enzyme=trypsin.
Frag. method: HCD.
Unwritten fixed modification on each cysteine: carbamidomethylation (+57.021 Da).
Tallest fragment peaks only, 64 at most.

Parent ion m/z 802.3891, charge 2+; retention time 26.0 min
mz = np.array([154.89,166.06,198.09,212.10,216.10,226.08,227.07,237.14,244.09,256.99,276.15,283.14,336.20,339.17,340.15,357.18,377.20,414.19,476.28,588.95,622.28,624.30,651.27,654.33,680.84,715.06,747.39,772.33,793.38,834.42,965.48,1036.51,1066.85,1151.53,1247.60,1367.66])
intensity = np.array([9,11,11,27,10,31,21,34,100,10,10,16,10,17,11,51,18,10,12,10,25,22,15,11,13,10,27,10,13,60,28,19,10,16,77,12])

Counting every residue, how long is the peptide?
A total of 15 residues.

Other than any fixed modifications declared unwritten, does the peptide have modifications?
None.

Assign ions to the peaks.
- 276.15: y2
- 377.20: y3
- 476.28: y4
- 747.39: y7
- 834.42: y8
- 965.48: y9
- 1036.51: y10
- 1247.60: y12
- 624.30: y12²⁺
- 680.84: y13²⁺
- 244.09: b2
- 357.18: b3
- 226.08: b2-H2O
- 227.07: b2-NH3
- 339.17: b3-H2O
- 340.15: b3-NH3
- 622.28: b6-NH3
- 216.10: a2
- 793.38: p-H2O²⁺
- 212.10: PN internal
- 283.14: PNA internal

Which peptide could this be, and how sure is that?
QDLPNAMSAAEVTEK, 99%